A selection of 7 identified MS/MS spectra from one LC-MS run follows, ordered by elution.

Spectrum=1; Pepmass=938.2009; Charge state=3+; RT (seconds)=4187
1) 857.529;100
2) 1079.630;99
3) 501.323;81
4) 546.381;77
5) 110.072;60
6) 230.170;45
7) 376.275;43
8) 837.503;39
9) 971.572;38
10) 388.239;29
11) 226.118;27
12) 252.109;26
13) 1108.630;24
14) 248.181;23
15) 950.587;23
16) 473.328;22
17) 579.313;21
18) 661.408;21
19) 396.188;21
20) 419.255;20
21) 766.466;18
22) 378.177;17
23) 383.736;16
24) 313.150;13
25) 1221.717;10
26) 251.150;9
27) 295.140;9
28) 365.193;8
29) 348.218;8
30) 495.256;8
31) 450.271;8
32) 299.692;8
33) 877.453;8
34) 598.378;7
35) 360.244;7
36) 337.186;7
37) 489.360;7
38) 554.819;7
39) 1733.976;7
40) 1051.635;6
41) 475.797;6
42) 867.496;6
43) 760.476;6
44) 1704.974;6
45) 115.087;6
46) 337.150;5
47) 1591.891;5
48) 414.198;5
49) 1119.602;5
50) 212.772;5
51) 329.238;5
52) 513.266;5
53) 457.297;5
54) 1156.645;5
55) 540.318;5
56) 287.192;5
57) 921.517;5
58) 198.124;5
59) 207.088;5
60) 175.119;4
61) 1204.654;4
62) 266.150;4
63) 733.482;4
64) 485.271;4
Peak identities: y1 +K[+229.1629] (376.275), y2 +I (489.360), y3 +G (546.381), y4 +D (661.408), y5 +V (760.476), y6 +P (857.529), y7 +N (971.572), y8 +H (1108.630), y8²⁺ (554.819), y9 +I (1221.717), y14 (1733.976), y14²⁺ (867.496), y20²⁺ (1156.645), b1 +[+229.1629]-G (287.192), b2 +T (388.239), b3 +L (501.323), b4 +P (598.378), b6 +PA (766.466), b7 +A (837.503), b8 +L (950.587), b9 +E (1079.630), b14 (1591.891), b15 +I (1704.974), b16²⁺ +H (921.517), a2 (360.244), a3 (473.328), a9 (1051.635), internal-PQ-CO (198.124), internal-PQ (226.118), internal-IH (251.150), internal-HN (252.109), internal-PPA (266.150), internal-PQS-H2O (295.140), internal-PQS (313.150), internal-PPAA (337.186), internal-IHN (365.193), internal-PQST (414.198), internal-PPAAL (450.271), internal-PQSTV (513.266), internal-PPAALE (579.313), imm. H (110.072), intact tag (230.170)
Candidate: [+229.1629]-GTLPPAALEPQSTVIHNPVDGIK[+229.1629]
Certainty: 0.99
Chemical formula: C121[13C]8H212N30[15N]2O37
Mass error: -3.3 ppm

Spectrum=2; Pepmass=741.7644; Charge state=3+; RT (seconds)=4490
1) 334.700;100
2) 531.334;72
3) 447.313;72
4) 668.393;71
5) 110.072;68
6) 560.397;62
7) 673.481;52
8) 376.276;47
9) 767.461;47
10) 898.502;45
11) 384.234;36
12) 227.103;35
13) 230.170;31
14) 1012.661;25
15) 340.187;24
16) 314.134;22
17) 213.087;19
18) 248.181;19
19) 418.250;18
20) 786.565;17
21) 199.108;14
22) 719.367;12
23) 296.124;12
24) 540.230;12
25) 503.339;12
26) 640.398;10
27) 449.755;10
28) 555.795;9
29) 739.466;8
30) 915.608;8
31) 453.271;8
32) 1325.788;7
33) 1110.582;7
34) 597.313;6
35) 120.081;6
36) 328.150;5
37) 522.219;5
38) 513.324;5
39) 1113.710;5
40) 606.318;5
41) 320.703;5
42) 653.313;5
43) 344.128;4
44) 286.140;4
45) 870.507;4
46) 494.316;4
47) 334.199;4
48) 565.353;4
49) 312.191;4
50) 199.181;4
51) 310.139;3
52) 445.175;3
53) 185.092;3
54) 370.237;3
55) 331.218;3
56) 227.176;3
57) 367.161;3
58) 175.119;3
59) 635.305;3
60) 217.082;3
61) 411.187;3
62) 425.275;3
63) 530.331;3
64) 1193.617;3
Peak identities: y1 +K[+229.1629] (376.276), y2 +A (447.313), y3 +L (560.397), y4 +L (673.481), y5 +I (786.565), y6 +E (915.608), y7 +P (1012.661), y8 +T (1113.710), y10 +PD (1325.788), b1 +[+229.1629]-T (331.218), b2 +S (418.250), b3 +I (531.334), b4 +H (668.393), b4²⁺ (334.700), b5 +V (767.461), b5²⁺ (384.234), b6 +M (898.502), b6²⁺ (449.755), b8 +PD (1110.582), b8²⁺ (555.795), b9²⁺ +T (606.318), b11²⁺ +PE (719.367), b3-H2O (513.324), b9-H2O (1193.617), b9-H2O²⁺ (597.313), a3 (503.339), a4 (640.398), a5 (739.466), a6 (870.507), internal-PD-CO (185.092), internal-TP (199.108), internal-IL-CO (199.181), internal-PD (213.087), internal-DT (217.082), internal-PE (227.103), internal-IL (227.176), internal-PDT-H2O (296.124), internal-TPE-H2O (310.139), internal-PDT (314.134), internal-TPE (328.150), internal-PEI (340.187), internal-MPD (344.128), internal-PDTP (411.187), internal-MPDT (445.175), internal-PEIL (453.271), internal-PDTPE (540.230), internal-PDTPEI (653.313), imm. H (110.072), intact tag (230.170)
Candidate: [+229.1629]-TSIHVMPDTPEILLAK[+229.1629]
Certainty: 0.99
Chemical formula: C95[13C]8H173N21[15N]2O28S
Mass error: -1.6 ppm

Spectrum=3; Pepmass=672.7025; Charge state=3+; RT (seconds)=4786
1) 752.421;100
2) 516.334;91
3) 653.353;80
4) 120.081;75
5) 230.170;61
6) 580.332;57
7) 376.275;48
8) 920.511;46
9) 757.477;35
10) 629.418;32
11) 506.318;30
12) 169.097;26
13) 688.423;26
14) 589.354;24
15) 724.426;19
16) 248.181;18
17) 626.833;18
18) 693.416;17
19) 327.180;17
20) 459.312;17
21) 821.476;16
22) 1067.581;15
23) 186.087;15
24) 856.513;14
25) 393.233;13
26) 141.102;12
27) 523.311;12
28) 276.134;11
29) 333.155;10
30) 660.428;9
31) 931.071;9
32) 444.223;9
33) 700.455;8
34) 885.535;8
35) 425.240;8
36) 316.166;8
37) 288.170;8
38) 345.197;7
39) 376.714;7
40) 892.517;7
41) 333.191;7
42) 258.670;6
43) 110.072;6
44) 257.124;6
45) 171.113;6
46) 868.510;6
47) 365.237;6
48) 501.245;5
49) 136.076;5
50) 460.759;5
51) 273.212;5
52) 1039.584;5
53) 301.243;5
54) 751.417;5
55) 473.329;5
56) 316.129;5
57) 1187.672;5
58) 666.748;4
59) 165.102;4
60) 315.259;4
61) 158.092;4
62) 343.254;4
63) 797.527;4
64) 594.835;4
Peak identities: y1 +K[+229.1629] (376.275), y2 +M[+15.9949] (523.311), y3 +G (580.332), y4 +L (693.416), y6 +GA (821.476), b1 +[+229.1629]-Y (393.233), b2 +L (506.318), b3 +M[+15.9949] (653.353), b4 +V (752.421), b6 +PA (920.511), b7 +F (1067.581), y2-CH4SO (459.312), y3-CH4SO (516.334), y4-CH4SO (629.418), y5-CH4SO (700.455), y6-CH4SO (757.477), y7-CH4SO (885.535), b3-CH4SO (589.354), b4-CH4SO (688.423), b6-CH4SO (856.513), a1 (365.237), a4 (724.426), a6 (892.517), a7 (1039.584), internal-PA-CO (141.102), internal-QG-CO (158.092), internal-PA (169.097), internal-LG (171.113), internal-QG (186.087), internal-QGA (257.124), internal-FQ (276.134), internal-PAF (316.166), internal-FQG (333.155), internal-PAFQ (444.223), internal-PAFQG (501.245), imm. F (120.081), imm. Y (136.076), intact tag (230.170)
Candidate: [+229.1629]-YLM[+15.9949]VPAFQGALGM[+15.9949]K[+229.1629]
Certainty: 0.99
Chemical formula: C87[13C]8H152N18[15N]2O23S2
Mass error: -6.6 ppm

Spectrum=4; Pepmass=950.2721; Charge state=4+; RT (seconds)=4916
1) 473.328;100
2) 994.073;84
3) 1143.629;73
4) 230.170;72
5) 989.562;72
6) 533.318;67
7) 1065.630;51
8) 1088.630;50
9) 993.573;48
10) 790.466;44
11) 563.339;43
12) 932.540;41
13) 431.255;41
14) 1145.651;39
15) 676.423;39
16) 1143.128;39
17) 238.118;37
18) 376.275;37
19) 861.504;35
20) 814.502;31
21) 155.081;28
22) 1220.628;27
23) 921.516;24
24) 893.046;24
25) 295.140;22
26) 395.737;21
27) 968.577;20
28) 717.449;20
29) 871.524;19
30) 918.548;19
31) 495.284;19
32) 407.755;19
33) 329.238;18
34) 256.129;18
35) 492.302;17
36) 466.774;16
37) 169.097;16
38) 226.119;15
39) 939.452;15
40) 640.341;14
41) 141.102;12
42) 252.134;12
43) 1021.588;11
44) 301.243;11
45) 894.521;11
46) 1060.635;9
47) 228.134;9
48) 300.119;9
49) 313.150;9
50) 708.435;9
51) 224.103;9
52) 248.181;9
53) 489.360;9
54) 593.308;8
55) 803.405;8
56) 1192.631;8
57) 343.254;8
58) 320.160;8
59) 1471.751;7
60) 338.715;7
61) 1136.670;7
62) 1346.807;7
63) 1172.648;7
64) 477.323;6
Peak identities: y1 +K[+229.1629] (376.275), y2 +P (473.328), y4 +PF (717.449), y5 +P (814.502), y5²⁺ (407.755), y6 +G (871.524), y7 +P (968.577), y8 +P (1065.630), y8²⁺ (533.318), y9 +A (1136.670), y11 +PI (1346.807), y17²⁺ (993.573), y20²⁺ +PSD (1143.128), b1 +[+229.1629]-V (329.238), b2 +Y (492.302), b3 +A (563.339), b4 +I (676.423), b5 +N (790.466), b6 +A (861.504), b7 +A (932.540), b8 +G (989.562), b9 +V (1088.630), b10 +G (1145.651), a1 (301.243), a9 (1060.635), internal-PA-CO (141.102), internal-GP (155.081), internal-PA (169.097), internal-GPA (226.119), internal-IN (228.134), internal-PAS-H2O (238.118), internal-PPG (252.134), internal-PAS (256.129), internal-PSD (300.119), internal-GPAS (313.150), internal-PPGPPF (593.308), internal-PVTARD (640.341), intact tag (230.170), y17²⁺ M+1 (994.073), y20²⁺ M+1 (1143.629)
Candidate: [+229.1629]-VYAINAAGVGPASLPSDPVTARDPIAPPGPPFPK[+229.1629]
Certainty: 0.99
Chemical formula: C170[13C]8H279N41[15N]2O48
Mass error: -8.7 ppm

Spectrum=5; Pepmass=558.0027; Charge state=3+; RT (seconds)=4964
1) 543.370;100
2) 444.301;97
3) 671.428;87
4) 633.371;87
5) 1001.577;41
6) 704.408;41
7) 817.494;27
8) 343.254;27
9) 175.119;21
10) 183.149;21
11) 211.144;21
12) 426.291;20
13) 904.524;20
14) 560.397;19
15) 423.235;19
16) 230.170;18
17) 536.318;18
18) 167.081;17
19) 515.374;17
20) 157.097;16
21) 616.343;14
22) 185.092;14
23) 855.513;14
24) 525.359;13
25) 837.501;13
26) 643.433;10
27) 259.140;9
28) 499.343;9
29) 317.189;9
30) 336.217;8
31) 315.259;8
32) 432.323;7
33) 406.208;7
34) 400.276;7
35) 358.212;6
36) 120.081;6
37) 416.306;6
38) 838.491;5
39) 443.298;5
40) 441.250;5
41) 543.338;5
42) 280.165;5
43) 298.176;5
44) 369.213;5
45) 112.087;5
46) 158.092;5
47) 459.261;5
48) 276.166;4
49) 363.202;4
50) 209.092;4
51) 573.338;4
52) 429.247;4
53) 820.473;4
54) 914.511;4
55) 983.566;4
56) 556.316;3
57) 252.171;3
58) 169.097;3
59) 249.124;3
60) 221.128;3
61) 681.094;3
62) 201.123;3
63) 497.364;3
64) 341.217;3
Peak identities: y1 +R (175.119), y2 +T (276.166), y3 +F (423.235), y4 +L (536.318), y5 +P (633.371), y5²⁺ (317.189), y6 +A (704.408), y7 +L (817.494), y8 +S (904.524), y9 +P (1001.577), b1 +[+229.1629]-L (343.254), b2 +T (444.301), b3 +V (543.370), b4 +Q (671.428), b6 +PS (855.513), y1-NH3 (158.092), y2-NH3 (259.140), y3-NH3 (406.208), y5-NH3 (616.343), y9-H2O (983.566), y10-H2O²⁺ (556.316), b2-H2O (426.291), b3-H2O (525.359), b6-H2O (837.501), b6-NH3 (838.491), a1 (315.259), a2 (416.306), a3 (515.374), a4 (643.433), internal-PS-CO (157.097), internal-PS-H2O (167.081), internal-AP (169.097), internal-PL-CO (183.149), internal-PS (185.092), internal-TV (201.123), internal-PL (211.144), internal-FT-CO (221.128), internal-FT (249.124), internal-PSL-H2O (280.165), internal-PSL (298.176), internal-PLF (358.212), internal-PSLA (369.213), internal-APLF (429.247), internal-PLFT (459.261), imm. R-NH3 (112.087), imm. F (120.081), intact tag (230.170)
Candidate: [+229.1629]-LTVQPSLAPLFTR
Certainty: 0.99
Chemical formula: C75[13C]4H131N18[15N]O20
Mass error: -3.6 ppm

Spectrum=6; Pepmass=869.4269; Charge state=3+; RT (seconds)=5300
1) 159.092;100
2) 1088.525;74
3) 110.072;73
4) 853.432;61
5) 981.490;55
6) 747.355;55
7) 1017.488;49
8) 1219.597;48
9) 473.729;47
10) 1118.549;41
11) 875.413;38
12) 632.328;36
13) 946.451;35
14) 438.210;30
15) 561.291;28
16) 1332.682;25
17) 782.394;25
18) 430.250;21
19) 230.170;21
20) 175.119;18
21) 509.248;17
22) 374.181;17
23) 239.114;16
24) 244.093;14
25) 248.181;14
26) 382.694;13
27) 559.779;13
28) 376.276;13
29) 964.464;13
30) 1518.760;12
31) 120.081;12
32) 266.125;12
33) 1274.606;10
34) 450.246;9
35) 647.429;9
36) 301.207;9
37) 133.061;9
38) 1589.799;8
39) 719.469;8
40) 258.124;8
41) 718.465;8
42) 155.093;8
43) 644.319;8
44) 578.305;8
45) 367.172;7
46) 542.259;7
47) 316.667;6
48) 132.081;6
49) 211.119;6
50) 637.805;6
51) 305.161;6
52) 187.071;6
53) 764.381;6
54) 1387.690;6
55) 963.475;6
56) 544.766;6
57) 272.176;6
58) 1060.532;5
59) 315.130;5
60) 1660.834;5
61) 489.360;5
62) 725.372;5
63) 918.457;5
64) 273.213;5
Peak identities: y1 +R (175.119), y4 +GAF (450.246), y5 +Q (578.305), y6 +F (725.372), y7 +G (782.394), y8 +A (853.432), y9 +Q (981.490), y10 +H (1118.549), y10²⁺ (559.779), y11 +T (1219.597), y12 +L (1332.682), y13 +W (1518.760), y14 +A (1589.799), y15 +A (1660.834), b1 +[+229.1629]-A (301.207), b2 +E (430.250), b3 +M (561.291), b4 +A (632.328), b5 +D (747.355), b6 +Q (875.413), b7 +A (946.451), b8 +A (1017.488), b9 +A (1088.525), b10 +W (1274.606), b11 +L (1387.690), y2-NH3 (305.161), y9-NH3 (964.464), a1 (273.213), a7 (918.457), a9 (1060.532), internal-AD (187.071), internal-TH-CO (211.119), internal-TH (239.114), internal-DQ (244.093), internal-AW (258.124), internal-HQ (266.125), internal-ADQ (315.130), internal-THQ (367.172), internal-THQA (438.210), imm. H (110.072), imm. F (120.081), imm. W (159.092), intact tag (230.170)
Candidate: [+229.1629]-AEMADQAAAWLTHQAGFQGAFR
Certainty: 0.99
Chemical formula: C113[13C]4H173N32[15N]O33S
Mass error: -4.2 ppm

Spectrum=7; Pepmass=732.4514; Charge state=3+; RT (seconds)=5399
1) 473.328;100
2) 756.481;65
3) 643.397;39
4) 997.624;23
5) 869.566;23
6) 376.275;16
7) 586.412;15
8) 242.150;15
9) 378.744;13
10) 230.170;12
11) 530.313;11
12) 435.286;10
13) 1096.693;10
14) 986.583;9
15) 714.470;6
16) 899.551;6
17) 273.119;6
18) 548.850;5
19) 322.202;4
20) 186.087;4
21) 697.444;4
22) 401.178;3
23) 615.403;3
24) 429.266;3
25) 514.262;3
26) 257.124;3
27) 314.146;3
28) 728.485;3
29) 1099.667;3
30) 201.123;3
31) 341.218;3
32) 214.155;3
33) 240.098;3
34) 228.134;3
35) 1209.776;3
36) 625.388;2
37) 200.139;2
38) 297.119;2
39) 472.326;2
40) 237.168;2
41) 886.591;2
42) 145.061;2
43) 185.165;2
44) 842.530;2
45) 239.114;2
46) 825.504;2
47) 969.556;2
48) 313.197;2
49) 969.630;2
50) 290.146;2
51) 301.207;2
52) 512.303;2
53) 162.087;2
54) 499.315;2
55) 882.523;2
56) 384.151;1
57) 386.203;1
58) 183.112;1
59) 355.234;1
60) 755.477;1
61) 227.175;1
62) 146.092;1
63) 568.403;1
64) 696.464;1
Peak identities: y1 +K[+229.1629] (376.275), y2 +P (473.328), y2²⁺ (237.168), y3 +L (586.412), y4 +Q (714.470), y5 +Q (842.530), y6 +G (899.551), y7 +S (986.583), y8 +I (1099.667), b1 +[+229.1629]-A (301.207), b2 +Q (429.266), b3 +T (530.313), b4 +L (643.397), b5 +I (756.481), b6 +I (869.566), b7 +Q (997.624), b8 +V (1096.693), b9 +I (1209.776), y3-H2O (568.403), y4-H2O (696.464), y4-NH3 (697.444), y5-NH3 (825.504), y6-NH3 (882.523), y7-NH3 (969.556), b3-H2O (512.303), b4-H2O (625.388), a4 (615.403), a5 (728.485), a7 (969.630), internal-SG (145.061), internal-IS-H2O (183.112), internal-GQ (186.087), internal-QV-CO (200.139), internal-IS (201.123), internal-IQ-CO (214.155), internal-LI (227.175), internal-QV (228.134), internal-IQ (242.150), internal-QQ (257.124), internal-SGQ (273.119), internal-GQQ (314.146), internal-IQV (341.218), internal-IIQ (355.234), internal-ISGQ (386.203), internal-SGQQ (401.178), intact tag (230.170)
Candidate: [+229.1629]-AQTLIIQVISGQQLPK[+229.1629]
Certainty: 0.99
Chemical formula: C94[13C]8H177N23[15N]2O27
Mass error: -6.0 ppm

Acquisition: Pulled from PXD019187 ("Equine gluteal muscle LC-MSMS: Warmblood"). Sampled organism(s): Equus caballus. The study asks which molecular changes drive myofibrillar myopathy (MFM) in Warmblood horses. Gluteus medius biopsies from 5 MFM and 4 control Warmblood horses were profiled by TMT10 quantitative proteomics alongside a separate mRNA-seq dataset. Recorded for this sample: strain: Warmblood; material: gluteus medius muscle; mixed groups: myofibrillar myopathy and control horses in one TMT10 set; extract: RIPA buffer protein extract, tryptic peptides. Protein digestion was performed with trypsin. The instrument in this experiment was Q Exactive HF.